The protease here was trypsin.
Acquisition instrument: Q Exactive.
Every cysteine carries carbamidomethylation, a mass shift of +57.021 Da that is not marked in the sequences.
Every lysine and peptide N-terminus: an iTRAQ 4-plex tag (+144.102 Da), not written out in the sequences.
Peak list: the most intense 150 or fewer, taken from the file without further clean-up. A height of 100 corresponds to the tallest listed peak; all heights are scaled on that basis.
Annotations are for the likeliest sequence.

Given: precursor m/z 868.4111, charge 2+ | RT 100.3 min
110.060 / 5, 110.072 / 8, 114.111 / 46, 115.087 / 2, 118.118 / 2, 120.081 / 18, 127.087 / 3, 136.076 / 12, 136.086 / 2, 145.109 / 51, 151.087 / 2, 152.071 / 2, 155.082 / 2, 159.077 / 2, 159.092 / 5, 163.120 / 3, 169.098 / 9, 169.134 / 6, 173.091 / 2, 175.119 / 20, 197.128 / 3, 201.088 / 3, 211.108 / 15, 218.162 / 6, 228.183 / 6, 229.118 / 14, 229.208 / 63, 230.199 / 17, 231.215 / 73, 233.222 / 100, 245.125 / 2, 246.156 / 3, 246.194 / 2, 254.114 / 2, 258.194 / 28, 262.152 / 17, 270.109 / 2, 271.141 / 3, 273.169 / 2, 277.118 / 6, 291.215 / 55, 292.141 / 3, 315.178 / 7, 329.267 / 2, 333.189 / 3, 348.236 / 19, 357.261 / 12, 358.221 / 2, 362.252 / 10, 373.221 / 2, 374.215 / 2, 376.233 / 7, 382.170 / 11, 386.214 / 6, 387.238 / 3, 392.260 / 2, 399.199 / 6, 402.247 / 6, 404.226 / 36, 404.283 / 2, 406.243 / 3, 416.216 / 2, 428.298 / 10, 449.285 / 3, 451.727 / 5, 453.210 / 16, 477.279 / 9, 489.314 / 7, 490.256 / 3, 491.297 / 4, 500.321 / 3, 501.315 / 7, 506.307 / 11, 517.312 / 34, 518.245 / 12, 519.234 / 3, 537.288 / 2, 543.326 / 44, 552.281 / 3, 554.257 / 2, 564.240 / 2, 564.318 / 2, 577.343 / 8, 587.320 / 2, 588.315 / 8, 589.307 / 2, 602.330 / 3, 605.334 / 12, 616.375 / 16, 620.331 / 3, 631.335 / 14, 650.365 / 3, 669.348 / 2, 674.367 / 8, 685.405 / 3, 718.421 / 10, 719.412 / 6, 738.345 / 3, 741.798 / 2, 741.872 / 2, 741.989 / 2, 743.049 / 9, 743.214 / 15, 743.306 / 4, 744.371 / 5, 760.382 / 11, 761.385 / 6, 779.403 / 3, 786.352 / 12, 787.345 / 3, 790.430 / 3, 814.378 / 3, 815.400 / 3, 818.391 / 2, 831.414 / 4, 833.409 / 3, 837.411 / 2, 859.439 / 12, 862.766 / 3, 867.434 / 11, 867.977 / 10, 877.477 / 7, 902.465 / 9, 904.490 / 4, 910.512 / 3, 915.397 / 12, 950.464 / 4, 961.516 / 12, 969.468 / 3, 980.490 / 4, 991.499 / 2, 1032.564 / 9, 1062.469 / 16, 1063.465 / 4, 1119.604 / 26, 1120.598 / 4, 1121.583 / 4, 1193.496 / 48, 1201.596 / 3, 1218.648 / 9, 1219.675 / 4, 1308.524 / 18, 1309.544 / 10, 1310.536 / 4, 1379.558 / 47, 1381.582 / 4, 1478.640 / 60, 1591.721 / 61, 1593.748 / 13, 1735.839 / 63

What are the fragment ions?
175.119 = y1 +R | 262.152 = y2 +S | 554.257 = y4 +YE | 786.352 = y6 +TM | 915.397 = y7 +E | 1062.469 = y8 +F | 1193.496 = y9 +M | 1308.524 = y10 +D | 1379.558 = y11 +A | 1478.640 = y12 +V | 258.194 = b1 +L | 357.261 = b2 +V | 428.298 = b3 +A | 543.326 = b4 +D | 674.367 = b5 +M | 950.464 = b7 +FE | 245.125 = y2-NH3 | 230.199 = a1 | 329.267 = a2 | 120.081 = imm F | 136.076 = imm Y | 145.109 = cleaved tag | 114.111 = reporter | 1063.465 = y8 iso1

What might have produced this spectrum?
LVADMFETMYESR (almost certain)

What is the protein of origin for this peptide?
Peptide deformylase (def, Q5F5P6), residues 31 to 43.

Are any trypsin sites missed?
No missed sites.